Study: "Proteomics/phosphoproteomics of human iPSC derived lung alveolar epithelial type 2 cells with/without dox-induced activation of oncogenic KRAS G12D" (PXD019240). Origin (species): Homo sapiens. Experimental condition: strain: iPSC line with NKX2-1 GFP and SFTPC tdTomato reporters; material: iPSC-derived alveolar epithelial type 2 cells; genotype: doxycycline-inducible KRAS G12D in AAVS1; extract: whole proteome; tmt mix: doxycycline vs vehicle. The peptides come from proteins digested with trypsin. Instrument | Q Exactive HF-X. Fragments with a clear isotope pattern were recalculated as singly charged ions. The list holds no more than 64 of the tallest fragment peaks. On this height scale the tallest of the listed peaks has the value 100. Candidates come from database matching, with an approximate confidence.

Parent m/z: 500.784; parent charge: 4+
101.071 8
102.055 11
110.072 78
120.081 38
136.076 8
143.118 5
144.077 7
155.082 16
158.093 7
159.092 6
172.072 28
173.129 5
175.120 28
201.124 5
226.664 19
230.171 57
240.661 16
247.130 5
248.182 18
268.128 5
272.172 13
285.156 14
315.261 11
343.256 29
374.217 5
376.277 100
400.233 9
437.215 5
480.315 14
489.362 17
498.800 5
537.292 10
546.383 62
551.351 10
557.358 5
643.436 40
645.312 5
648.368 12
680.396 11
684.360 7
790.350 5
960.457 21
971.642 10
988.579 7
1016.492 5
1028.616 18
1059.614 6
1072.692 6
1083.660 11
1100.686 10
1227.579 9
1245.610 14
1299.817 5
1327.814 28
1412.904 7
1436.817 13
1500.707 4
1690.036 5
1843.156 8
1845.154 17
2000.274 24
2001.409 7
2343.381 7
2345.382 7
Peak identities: 102.055 -> immonium E, 110.072 -> immonium H, 144.077 -> a2, 172.072 -> b2, 230.171 -> cleaved tag, 268.128 -> b3-NH3, 285.156 -> b3, 376.277 -> y1, 437.215 -> int(GIHE), 489.362 -> y2, 546.383 -> y3, 643.436 -> y4, 1016.492 -> b10, 1227.579 -> b12-NH3
Peptide candidates:
- NGIGIHEHASIDLPGIK(+229.16), probability 90%
Chemical formula: C86[13C]4H147N24[15N]O26
Matched intensity: 43%
Backbone bonds with an ion: 7 of 16
Organism: Homo sapiens